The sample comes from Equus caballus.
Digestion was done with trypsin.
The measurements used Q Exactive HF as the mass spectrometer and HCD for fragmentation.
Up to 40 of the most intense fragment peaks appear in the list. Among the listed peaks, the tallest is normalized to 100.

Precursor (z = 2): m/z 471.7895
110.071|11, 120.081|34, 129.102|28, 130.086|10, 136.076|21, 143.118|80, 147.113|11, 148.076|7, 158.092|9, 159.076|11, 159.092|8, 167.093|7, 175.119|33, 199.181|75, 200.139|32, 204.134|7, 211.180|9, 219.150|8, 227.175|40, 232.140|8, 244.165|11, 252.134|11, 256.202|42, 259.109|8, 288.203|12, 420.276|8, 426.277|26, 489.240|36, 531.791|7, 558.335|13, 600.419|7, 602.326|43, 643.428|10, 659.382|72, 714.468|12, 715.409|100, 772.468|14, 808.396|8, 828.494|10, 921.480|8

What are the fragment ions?
* 175.12 = y1 +R
* 232.14 = y2 +G
* 558.34 = y6
* 659.38 = y7 +T
* 772.47 = y8 +I
* 158.09 = y1-NH3
* 143.12 = a1
* 256.20 = a2

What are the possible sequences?
(cam)-LITGLGVGR - 90%

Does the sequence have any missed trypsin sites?
Missed sites: 0.

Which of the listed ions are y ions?
y1, y2, y6, y7 and y8.